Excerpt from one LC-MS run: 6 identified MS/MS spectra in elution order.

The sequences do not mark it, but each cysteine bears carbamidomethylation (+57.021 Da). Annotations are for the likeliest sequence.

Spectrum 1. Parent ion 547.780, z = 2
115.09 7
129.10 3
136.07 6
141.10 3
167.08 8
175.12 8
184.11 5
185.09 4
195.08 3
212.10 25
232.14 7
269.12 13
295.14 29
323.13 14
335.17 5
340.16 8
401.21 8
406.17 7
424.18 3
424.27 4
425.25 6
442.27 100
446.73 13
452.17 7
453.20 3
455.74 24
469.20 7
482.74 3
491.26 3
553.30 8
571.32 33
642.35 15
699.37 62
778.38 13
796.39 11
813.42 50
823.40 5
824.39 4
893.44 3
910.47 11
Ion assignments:
- y4, 442.27
- y7, 699.37
- y8, 813.42
- y5, 571.32
- internal PN, 212.10
- y9^2, 455.74
- y6, 642.35
- internal PNG, 269.12
- y9-H2O^2, 446.73
- y9, 910.47
- y8-NH3, 796.39
- y5-H2O, 553.30
- internal APNG, 340.16
- b2-H2O, 167.08
- y1, 175.12
- y2, 232.14
- internal PNGAE, 469.20
- y4-NH3, 425.25
- internal PN-CO, 184.11
- y4-H2O, 424.27
- b2, 185.09
- y10^2, 491.26
- y9-NH3, 893.44
- y10-NH3^2, 482.74
- b5, 453.20
Matches:
* (+42.01)-AAPNGAEPLGR - very strong, 99%
Matched intensity: 78%
Species: Homo sapiens

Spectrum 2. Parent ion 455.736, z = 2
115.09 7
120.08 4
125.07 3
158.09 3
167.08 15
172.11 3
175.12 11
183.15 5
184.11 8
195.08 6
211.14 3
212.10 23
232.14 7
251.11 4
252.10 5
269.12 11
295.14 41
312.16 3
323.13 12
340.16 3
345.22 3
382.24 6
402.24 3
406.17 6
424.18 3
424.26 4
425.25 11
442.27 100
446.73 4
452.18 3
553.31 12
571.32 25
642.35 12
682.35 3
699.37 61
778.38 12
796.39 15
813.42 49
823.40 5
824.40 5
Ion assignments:
- y4, 442.27
- y7, 699.37
- y8, 813.42
- y5, 571.32
- b2, 212.10
- y8-NH3, 796.39
- y6, 642.35
- b4-NH3, 323.13
- y5-H2O, 553.31
- b3, 269.12
- y1, 175.12
- y4-NH3, 425.25
- a2, 184.11
- y2, 232.14
- b2-NH3, 195.08
- b3-NH3, 252.10
- internal PL-CO, 183.15
- b3-H2O, 251.11
- y4-H2O, 424.26
- parent-H2O^2, 446.73
- y7-NH3, 682.35
- b5-NH3, 452.18
- a4, 312.16
- internal PL, 211.14
- y1-NH3, 158.09
- b4, 340.16
- y3, 345.22
Matches:
* PNGAEPLGR - very strong, 99%
Matched intensity: 78%
Species: Homo sapiens

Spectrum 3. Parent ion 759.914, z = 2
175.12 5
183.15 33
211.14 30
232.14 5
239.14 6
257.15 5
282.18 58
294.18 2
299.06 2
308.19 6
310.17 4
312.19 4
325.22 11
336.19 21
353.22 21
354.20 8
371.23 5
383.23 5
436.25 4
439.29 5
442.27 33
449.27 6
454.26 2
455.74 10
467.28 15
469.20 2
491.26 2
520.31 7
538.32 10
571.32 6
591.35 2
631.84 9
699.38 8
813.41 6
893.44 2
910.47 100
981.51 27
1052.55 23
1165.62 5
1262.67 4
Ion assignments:
- y9, 910.47
- internal PLA, 282.18
- internal PL-CO, 183.15
- y4, 442.27
- internal PL, 211.14
- y10, 981.51
- y11, 1052.55
- internal PLAA, 353.22
- b3-H2O, 336.19
- b4, 467.28
- y9^2, 455.74
- b5, 538.32
- y13^2, 631.84
- y7, 699.38
- b3, 354.20
- b5-H2O, 520.31
- y5, 571.32
- y8, 813.41
- b4-H2O, 449.27
- b2-H2O, 239.14
- a4, 439.29
- y12, 1165.62
- b2, 257.15
- y2, 232.14
- y1, 175.12
- internal TPLA, 383.23
- y13, 1262.67
- internal TPL, 312.19
- y9-NH3, 893.44
- b6-H2O, 591.35
- y10^2, 491.26
- internal TPL-H2O, 294.18
- internal PNGAE, 469.20
Matches:
* (+42.01)-LTPLAAPNGAEPLGR - very strong, 99%
Matched intensity: 93%
Species: Homo sapiens

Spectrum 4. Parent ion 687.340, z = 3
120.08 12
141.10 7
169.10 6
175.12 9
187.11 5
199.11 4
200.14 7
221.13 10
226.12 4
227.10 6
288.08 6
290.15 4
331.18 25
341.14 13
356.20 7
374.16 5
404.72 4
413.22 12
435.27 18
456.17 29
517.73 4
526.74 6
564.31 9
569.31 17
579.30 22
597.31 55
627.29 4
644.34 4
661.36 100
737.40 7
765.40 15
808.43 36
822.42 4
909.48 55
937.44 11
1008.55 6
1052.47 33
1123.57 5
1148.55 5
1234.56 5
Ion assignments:
- y5, 661.36
- b7, 597.31
- y7, 909.48
- y6, 808.43
- b12, 1052.47
- internal PAGDD, 456.17
- y5^2, 331.18
- b7-H2O, 579.30
- y3, 435.27
- a7, 569.31
- b9, 765.40
- internal PAGD, 341.14
- imm(F), 120.08
- b5, 413.22
- b11, 937.44
- y4, 564.31
- y1, 175.12
- b4, 356.20
- a9, 737.40
- internal PA-CO, 141.10
- internal PE, 227.10
- internal PA, 169.10
- y8, 1008.55
- internal GDD, 288.08
- b12^2, 526.74
- y9, 1123.57
- y5-NH3, 644.34
- b10, 822.42
- y6^2, 404.72
- internal AGP, 226.12
- b7-H2O^2, 290.15
- b12-H2O^2, 517.73
- internal PE-CO, 199.11
Matches:
* RAGAGPSPAGDDVTFPEFLR - very strong, 99%
Matched intensity: 93%
Species: Homo sapiens

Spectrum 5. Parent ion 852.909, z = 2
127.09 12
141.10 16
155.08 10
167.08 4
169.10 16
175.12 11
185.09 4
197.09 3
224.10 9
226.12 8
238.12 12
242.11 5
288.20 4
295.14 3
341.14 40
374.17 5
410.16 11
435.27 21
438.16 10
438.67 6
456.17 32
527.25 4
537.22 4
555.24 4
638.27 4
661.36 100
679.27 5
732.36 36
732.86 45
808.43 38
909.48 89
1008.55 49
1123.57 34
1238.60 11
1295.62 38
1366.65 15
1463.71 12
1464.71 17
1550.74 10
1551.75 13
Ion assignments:
- y5, 661.36
- y7, 909.48
- y8, 1008.55
- y13^2 M+1, 732.86
- internal PAGD, 341.14
- y6, 808.43
- y11, 1295.62
- y13^2, 732.36
- y9, 1123.57
- internal PAGDD, 456.17
- y3, 435.27
- y13 M+1, 1464.71
- internal PA-CO, 141.10
- internal PA, 169.10
- y12, 1366.65
- y14 M+1, 1551.75
- y13, 1463.71
- a2, 127.09
- y1, 175.12
- y10, 1238.60
- b2, 155.08
- y14, 1550.74
- b3-H2O, 224.10
- internal PAG, 226.12
- b3, 242.11
- b8-H2O, 679.27
- internal FPE, 374.17
- internal PS, 185.09
- internal PAGDDV, 555.24
- internal PS-H2O, 167.08
- y2, 288.20
Matches:
* GPSPAGDDVTFPEFLR - very strong, 99%
Matched intensity: 92%
Species: Homo sapiens

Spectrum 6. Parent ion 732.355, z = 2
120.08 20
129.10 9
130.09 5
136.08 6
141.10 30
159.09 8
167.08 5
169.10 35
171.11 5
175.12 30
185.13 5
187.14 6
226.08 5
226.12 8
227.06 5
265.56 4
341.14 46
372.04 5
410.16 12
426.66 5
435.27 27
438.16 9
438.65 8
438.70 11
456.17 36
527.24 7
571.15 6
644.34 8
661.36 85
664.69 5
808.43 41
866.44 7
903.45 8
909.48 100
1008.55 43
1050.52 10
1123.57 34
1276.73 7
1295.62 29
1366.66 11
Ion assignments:
- y7, 909.48
- y5, 661.36
- b4, 341.14
- y8, 1008.55
- y6, 808.43
- b5, 456.17
- b2, 169.10
- y9, 1123.57
- a2, 141.10
- y1, 175.12
- y11, 1295.62
- y3, 435.27
- imm(F), 120.08
- y12, 1366.66
- b5-H2O, 438.16
- y5-NH3, 644.34
- b3, 226.12
Matches:
* PAGDDVTFPEFLR - very strong, 99%
Matched intensity: 79%
Species: Homo sapiens

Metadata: Taxon: Homo sapiens. Fragmentation = HCD.